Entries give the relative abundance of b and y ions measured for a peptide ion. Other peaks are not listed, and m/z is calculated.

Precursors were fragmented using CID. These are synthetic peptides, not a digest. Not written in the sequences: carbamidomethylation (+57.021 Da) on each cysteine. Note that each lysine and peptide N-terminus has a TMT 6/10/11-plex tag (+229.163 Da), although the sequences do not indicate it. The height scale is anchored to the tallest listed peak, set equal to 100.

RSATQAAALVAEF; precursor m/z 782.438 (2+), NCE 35
(422.746,3) b6(2+)
(458.264,9) b7(2+)
(493.783,44) b8(2+)
(544.340,1) b3
(550.325,72) b9(2+)
(578.318,1) y5
(599.859,66) b10(2+)
(635.377,36) b11(2+)
(699.899,100) b12(2+)
(844.484,3) b6
(915.521,6) b7
(986.558,12) b8
(1099.642,16) b9
(1198.711,10) b10
(1269.748,6) b11

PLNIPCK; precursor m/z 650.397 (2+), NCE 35
(376.276,10) y1
(440.307,11) b2
(536.306,2) y2
(554.350,57) b3
(633.359,100) y3
(667.434,39) b4
(746.443,14) y4
(860.486,17) y5
(924.517,2) b6
(973.570,5) y6

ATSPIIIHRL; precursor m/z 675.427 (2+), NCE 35
(288.203,4) y2
(301.207,23) b1
(402.255,19) b2
(425.262,15) y3
(431.287,1) y7(2+)
(474.803,1) y8(2+)
(489.287,30) b3
(525.327,2) y9(2+)
(531.829,27) b8(2+)
(538.346,16) y4
(586.340,2) b4
(609.880,100) b9(2+)
(651.430,11) y5
(699.424,36) b5
(764.514,3) y6
(812.508,68) b6
(861.567,52) y7
(925.592,67) b7
(948.599,27) y8
(1049.647,44) y9
(1062.651,14) b8

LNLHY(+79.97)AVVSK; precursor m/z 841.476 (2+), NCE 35
(343.254,26) b1
(376.276,66) y1
(457.297,64) b2
(463.308,100) y2
(475.739,8) b5(2+)
(511.257,5) b6(2+)
(556.789,10) y7(2+)
(560.791,14) b7(2+)
(562.376,71) y3
(570.381,56) b3
(610.326,2) b8(2+)
(613.331,6) y8(2+)
(661.445,39) y4
(670.352,15) y9(2+)
(707.440,69) b4
(732.482,62) y5
(950.470,43) b5
(975.511,56) y6
(1021.507,27) b6
(1112.570,59) y7
(1120.575,65) b7
(1219.644,85) b8
(1225.654,41) y8
(1306.676,18) b9
(1339.697,31) y9

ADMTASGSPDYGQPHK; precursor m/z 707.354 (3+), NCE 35
(257.171,8) y2(2+)
(301.207,1) b1
(305.697,33) y3(2+)
(376.276,32) y1
(398.237,4) y5(2+)
(416.234,10) b2
(479.769,35) y6(2+)
(513.335,15) y2
(537.282,2) y7(2+)
(547.275,6) b3
(585.809,24) y8(2+)
(610.387,100) y3
(629.325,2) y9(2+)
(648.322,11) b4
(657.836,2) y10(2+)
(719.360,14) b5
(736.870,2) y12(2+)
(738.446,2) y4
(795.467,16) y5
(806.392,9) b6
(852.914,7) y14(2+)
(863.413,10) b7
(872.894,8) b15(2+)
(910.428,3) y15(2+)
(950.445,48) b8
(958.531,2) y6
(1073.558,3) y7
(1162.525,33) b10
(1170.610,4) y8
(1257.642,3) y9
(1325.588,3) b11
(1382.610,3) b12
(1510.668,9) b13

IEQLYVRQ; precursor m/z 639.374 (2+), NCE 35
(303.178,3) y2
(343.254,16) b1
(402.246,6) y3
(403.730,4) y6(2+)
(468.251,3) y7(2+)
(472.297,32) b2
(565.309,22) y4
(566.340,100) b7(2+)
(600.355,25) b3
(678.393,11) y5
(713.440,30) b4
(806.452,27) y6
(876.503,32) b5
(935.495,36) y7
(975.571,23) b6
(1131.672,1) b7